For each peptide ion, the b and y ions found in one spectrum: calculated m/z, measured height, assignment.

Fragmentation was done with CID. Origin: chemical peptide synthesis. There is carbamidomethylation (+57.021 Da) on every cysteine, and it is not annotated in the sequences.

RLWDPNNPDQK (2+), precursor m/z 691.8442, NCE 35
270.1924	57 b2
275.1714	956 y2
301.1506	2 y5^2
358.1721	4 y6^2
390.1983	43 y3
406.6985	8 y7^2
448.7223	26 b7^2
456.2718	320 b3
464.2120	15 y8^2
487.2511	989 y4
497.2487	3 b8^2
557.2516	8 y9^2
571.2987	9999 b4
601.2940	229 y5
613.7936	8 y10^2
618.7914	163 b10^2
668.3515	89 b5
715.3369	46 y6
782.3944	392 b6
812.3897	8827 y7
896.4373	2116 b7
927.4166	206 y8
993.4901	76 b8
1108.5171	5732 b9
1113.4960	70 y9
1226.5801	73 y10
1236.5756	506 b10

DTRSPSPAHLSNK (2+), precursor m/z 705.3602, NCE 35
261.1557	214 y2
335.1876	161 y6^2
348.1878	1027 y3
373.1830	530 b3
406.6985	110 b8^2
427.2299	92 y8^2
460.2150	328 b4
461.2718	2202 y4
475.2279	734 b9^2
475.7563	93 y9^2
519.2723	148 y10^2
531.7700	892 b10^2
557.2678	386 b5
575.2860	1915 b11^2
598.3307	115 y5
632.3074	1659 b12^2
644.2998	1055 b6
647.8467	9999 y12^2
741.3526	202 b7
766.4206	849 y7
812.3897	770 b8
853.4526	338 y8
949.4486	3261 b9
950.5054	1921 y9
1037.5375	500 y10
1062.5327	1528 b10
1149.5647	596 b11
1193.6385	149 y11
1263.6077	458 b12

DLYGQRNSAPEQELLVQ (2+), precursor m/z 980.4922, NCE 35
359.2289	196 y3
392.1816	55 b3
449.2031	32 b4
472.3130	178 y4
503.2411	2 b9^2
551.7675	4 b10^2
577.2617	100 b5
601.3555	154 y5
616.2888	30 b11^2
680.3180	23 b12^2
692.3650	19 y12^2
729.4141	156 y6
733.3628	369 b6
744.8393	298 b13^2
756.3943	59 y13^2
784.9050	465 y14^2
801.3813	1091 b14^2
847.4057	431 b7
857.9234	4660 b15^2
858.4567	4660 y7
866.4366	492 y15^2
907.4576	9999 b16^2
922.9787	178 y16^2
934.4377	549 b8
955.5095	5810 y8
1005.4749	6913 b9
1026.5466	396 y9
1102.5276	40 b10
1113.5786	143 y10
1227.6216	190 y11
1231.5702	305 b11
1359.6288	425 b12
1383.7227	195 y12
1488.6714	346 b13
1511.7812	23 y13
1568.8027	39 y14
1601.7554	766 b14
1714.8395	923 b15
1813.9080	124 b16

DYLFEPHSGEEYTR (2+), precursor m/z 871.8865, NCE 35
276.1666	50 y2
279.0975	616 b2
392.1816	1258 b3
421.1880	19 y7^2
439.2299	280 y3
489.7174	382 y8^2
495.2218	191 b8^2
538.2438	1345 y9^2
539.2500	616 b4
568.2725	440 y4
588.2538	8 b10^2
602.7651	183 y10^2
652.7751	24 b11^2
668.2926	708 b5
676.2993	1258 y11^2
697.3151	143 y5
732.8413	1238 y12^2
734.3068	226 b12^2
754.3366	915 y6
765.3454	78 b6
814.3730	2541 y13^2
841.3687	1808 y7
902.4043	331 b7
978.4276	504 y8
989.4363	352 b8
1046.4578	70 b9
1075.4803	9999 y9
1175.5004	222 b10
1204.5229	1387 y10
1304.5430	152 b11
1351.5913	679 y11
1464.6754	59 y12
1467.6063	60 b12
1568.6539	73 b13
1627.7388	1 y13